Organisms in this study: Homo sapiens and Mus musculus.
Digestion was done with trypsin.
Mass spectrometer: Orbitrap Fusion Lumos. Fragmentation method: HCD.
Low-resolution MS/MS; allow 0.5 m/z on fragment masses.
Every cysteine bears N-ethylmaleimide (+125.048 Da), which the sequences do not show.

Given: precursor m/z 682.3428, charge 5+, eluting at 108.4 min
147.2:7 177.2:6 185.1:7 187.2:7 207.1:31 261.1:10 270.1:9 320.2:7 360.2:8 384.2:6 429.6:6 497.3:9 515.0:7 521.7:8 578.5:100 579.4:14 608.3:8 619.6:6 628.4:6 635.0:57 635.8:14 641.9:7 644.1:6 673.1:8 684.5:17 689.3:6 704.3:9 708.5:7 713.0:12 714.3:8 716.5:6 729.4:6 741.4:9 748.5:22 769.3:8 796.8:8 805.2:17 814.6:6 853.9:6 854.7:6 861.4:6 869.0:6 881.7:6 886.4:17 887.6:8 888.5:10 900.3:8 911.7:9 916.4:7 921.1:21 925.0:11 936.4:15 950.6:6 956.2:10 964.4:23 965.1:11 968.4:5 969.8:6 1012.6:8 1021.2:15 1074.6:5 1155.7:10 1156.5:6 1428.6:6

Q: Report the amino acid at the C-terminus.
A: Lysine (K).

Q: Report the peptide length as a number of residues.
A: It contains 30 residues.

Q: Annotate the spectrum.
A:
y1 +K: 147.2
y2 +N: 261.1
y3 +V: 360.2
y4 +H: 497.3
y6 +DE: 741.4
y8 +LN: 968.4
y11(2+) +NCN: 713.0
y12(2+) +A: 748.5
y13(2+) +L: 805.2
y15(2+) +FD: 936.4
y16(2+) +G: 964.4
y17(2+) +L: 1021.2
y18(3+) +V: 714.3
b8: 886.4
b11 +PGD: 1155.7
b11(2+): 578.5
b12(2+) +L: 635.0
b13(2+) +V: 684.5
b15(2+) +LG: 769.3
y5-18: 608.3
y8-18: 950.6

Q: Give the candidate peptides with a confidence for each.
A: THLGHLLNPGDLVLGFDLANCNLNDEHVNK [99%]

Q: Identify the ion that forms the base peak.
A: The ion b11(2+) accounts for m/z 578.5: the first 11 residues (THLGHLLNPGD), charge 2+.

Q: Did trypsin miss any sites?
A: None.

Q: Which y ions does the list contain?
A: y1, y2, y3, y4, y6, y8, y11, y12, y13, y15, y16, y17 and y18.